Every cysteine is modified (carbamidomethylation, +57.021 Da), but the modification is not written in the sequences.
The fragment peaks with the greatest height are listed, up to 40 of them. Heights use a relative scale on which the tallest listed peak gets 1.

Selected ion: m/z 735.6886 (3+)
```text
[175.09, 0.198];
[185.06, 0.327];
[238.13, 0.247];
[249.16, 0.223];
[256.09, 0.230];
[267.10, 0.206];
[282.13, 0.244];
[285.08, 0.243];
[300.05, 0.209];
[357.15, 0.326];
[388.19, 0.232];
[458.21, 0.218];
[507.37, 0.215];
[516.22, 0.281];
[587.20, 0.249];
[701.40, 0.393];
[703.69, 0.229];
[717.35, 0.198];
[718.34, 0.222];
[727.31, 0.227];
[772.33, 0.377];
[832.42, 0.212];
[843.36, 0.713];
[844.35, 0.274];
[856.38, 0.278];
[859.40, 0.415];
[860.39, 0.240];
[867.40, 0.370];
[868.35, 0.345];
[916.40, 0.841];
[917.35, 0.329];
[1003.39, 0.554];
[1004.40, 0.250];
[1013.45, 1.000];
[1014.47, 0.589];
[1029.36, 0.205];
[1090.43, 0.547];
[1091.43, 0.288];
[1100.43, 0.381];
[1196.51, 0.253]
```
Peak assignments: 256.09: y2+ +TK[Label:13C(6)15N(2)], 357.15: y3+ +T, 587.20: y5+ +TE, 701.40: y6+ +N, 772.33: y7+ +A, 859.40: y8+ +S, 916.40: y9+ +G, 1003.39: y10+ +S, 1090.43: y11+ +S, 238.13: b2+ +TK[Label:13C(6)15N(2)], 867.40: b8+, 717.35: b14++, 285.08: b5++ or y5-H2O++, 917.35: y9+ isotope, 1004.40: y10+ isotope, 1091.43: y11+ isotope
Peptide matches:
  TK[Label:13C(6)15N(2)]SENGLEFTSSGSANTETTK[Label:13C(6)15N(2)], probability 99%
PTMs: a heavy SILAC label on K2 and a heavy SILAC label on K21
Calculated mass: 2204.0415 Da
Mass error: +1.1 ppm
From protein: Non-selective voltage-gated ion channel VDAC1 (VDAC1, P21796)
Protein positions: 33-53
Organism: Homo sapiens
Observed mass: 2204.044 Da
Order not shown by the fragments: T1-K2, S3-E8, F9-T10, T17-E18, T20-K21

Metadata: The sample was sourced from Homo sapiens. Mass spectrometer used: Orbitrap Fusion. Fragments were measured at unit resolution, so match them within 0.5 m/z.